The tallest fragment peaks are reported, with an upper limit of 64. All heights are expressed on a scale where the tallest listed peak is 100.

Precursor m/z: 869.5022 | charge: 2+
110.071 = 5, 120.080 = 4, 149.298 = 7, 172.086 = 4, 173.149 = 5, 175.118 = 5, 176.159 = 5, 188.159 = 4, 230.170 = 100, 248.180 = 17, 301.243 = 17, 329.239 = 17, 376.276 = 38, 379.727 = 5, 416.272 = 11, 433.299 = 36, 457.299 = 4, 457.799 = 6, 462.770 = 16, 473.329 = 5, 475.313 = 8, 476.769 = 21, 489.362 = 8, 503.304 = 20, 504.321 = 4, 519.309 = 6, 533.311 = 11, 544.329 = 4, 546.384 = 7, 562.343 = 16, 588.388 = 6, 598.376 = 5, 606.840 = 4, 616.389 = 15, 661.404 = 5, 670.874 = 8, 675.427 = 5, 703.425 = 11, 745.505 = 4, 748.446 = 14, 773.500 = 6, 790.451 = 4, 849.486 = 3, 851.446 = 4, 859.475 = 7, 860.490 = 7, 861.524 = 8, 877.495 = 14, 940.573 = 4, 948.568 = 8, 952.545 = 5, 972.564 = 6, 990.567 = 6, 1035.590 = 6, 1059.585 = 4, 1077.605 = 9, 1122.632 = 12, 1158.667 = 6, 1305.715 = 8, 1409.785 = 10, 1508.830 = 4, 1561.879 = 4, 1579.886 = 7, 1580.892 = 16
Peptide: (tmt)-VSSLSSSLSVEGK(tmt) (prob. 99%)
Elemental formula: C69[13C]8H134N16[15N]2O26
Precursor mass error: -1.6 ppm
Intensity explained: 67%
Bond coverage: 12 of 12
Precursor neutral mass: 1736.990 Da
Ion assignments:
376.276 y1
433.299 y2
562.343 y3
661.404 y4
748.446 y5
861.524 y6
948.568 y7
1035.590 y8
1122.632 y9
1409.785 y12
329.239 b1
416.272 b2
503.304 b3
616.389 b4
703.425 b5
790.451 b6
877.495 b7
990.567 b8
1077.605 b9
1305.715 b11
544.329 y3-H2O
598.376 b4-H2O
859.475 b7-H2O
972.564 b8-H2O
1059.585 b9-H2O
1158.667 b10-H2O
301.243 a1
475.313 a3
675.427 a5
849.486 a7
860.490 prec-H2O(2+)
230.170 tag ion

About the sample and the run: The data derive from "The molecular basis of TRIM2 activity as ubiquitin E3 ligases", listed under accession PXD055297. Species in the dataset: Homo sapiens and Mus musculus. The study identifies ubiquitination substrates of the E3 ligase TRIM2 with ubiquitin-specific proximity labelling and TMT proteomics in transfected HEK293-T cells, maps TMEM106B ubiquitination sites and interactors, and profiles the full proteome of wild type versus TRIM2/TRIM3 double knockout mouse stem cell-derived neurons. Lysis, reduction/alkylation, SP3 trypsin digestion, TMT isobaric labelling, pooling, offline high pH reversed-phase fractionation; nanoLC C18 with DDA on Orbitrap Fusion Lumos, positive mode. Experimental condition: method: TMT isobaric labelling, high pH reversed-phase fractionation, nanoLC-MS/MS DDA; fraction: fraction 3. Protease used: trypsin. Fragmentation used: HCD.